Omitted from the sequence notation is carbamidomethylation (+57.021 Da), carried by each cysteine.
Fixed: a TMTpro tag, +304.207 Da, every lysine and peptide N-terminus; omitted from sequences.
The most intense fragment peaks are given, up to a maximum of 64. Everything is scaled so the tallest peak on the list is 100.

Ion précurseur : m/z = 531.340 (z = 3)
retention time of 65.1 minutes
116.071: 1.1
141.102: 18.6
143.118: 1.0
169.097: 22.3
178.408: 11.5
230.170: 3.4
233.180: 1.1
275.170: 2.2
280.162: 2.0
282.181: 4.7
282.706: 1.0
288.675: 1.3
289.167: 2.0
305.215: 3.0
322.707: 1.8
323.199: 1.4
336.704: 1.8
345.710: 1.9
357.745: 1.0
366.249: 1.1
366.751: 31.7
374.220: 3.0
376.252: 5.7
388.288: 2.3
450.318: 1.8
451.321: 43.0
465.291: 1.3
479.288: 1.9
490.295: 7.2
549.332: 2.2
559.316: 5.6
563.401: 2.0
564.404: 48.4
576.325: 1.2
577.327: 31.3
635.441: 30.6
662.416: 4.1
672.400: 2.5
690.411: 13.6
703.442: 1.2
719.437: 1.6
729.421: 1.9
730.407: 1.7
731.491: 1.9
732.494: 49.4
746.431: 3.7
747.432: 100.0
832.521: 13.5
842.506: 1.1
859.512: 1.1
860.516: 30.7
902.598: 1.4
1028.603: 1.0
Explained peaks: y1 at 451.321 | y2 at 564.404 | y2 2+ at 282.706 | y3 at 635.441 | y4 at 732.494 | y4 2+ at 366.751 | y6 at 902.598 | b1 at 376.252 | b2 at 490.295 | b3 at 577.327 | b4 at 690.411 | b5 at 747.432 | b6 at 860.516 | b8 at 1028.603 | b3-H2O at 559.316 | b4-H2O at 672.400 | b5-H2O at 729.421 | b5-NH3 at 730.407 | b6-H2O at 842.506 | a3 at 549.332 | a4 at 662.416 | a5 at 719.437 | a6 at 832.521 | int PA-CO at 141.102 | int PA at 169.097 | int LPA at 282.181 | whole tag at 305.215
First choice: ANSLGLPALK
Conf.: confident
Modifications: only the fixed ones | Intensity explained: 90% | From protein: ADP-ribosylation factor-like protein 1 (ARL1, P40616) | Observed mass: 1590.998 Da | Residues whose order the peaks leave open: none

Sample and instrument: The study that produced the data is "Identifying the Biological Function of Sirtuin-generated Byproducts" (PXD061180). Sample species: Homo sapiens. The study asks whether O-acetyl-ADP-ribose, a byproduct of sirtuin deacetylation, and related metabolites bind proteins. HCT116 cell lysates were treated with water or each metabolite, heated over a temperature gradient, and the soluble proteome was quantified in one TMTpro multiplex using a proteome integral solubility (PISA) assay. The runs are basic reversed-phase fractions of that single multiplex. Sample conditions: strain: HCT116; material: cell lysate; extract: soluble fraction after 48-58 °C heat gradient; multiplexed treatments: water control, O-acetyl-ADP-ribose, ADP-ribose, nicotinamide, NAD, AMP (1 mM each). Cleavage enzyme: trypsin. The fragmentation method was HCD, and the measurements were made on Orbitrap Fusion Lumos.